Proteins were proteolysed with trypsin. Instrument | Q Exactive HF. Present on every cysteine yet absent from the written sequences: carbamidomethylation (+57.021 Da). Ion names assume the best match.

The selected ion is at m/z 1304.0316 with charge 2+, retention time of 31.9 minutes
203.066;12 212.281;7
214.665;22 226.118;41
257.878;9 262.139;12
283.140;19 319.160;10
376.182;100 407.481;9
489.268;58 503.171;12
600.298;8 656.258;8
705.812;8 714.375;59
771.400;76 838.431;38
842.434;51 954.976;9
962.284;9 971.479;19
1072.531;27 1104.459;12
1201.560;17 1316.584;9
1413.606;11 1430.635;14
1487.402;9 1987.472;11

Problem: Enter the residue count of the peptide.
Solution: 25 amino acid residues.

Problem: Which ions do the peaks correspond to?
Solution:
y2 +DK 262.139
y3 +G 319.160
y4 +G 376.182
y5 +L 489.268
y7 +PQ 714.375
y8 +G 771.400
y9 +A 842.434
y10 +E 971.479
y11 +T 1072.531
y12 +E 1201.560
y13 +D 1316.584
y14 +N 1430.635
b2 +SD 203.066
b5 +ENG 503.171
b9 962.284
y6-NH3 600.298
y14-NH3 1413.606
internal PQ 226.118
internal GPQ 283.140

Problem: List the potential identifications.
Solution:
* SDENGDDNDSKNDETEAGPQLGGDK (99%)

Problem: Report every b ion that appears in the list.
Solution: b2, b5 and b9.

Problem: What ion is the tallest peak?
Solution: m/z 376.182 is y4: the last 4 residues (GGDK), charge 1+.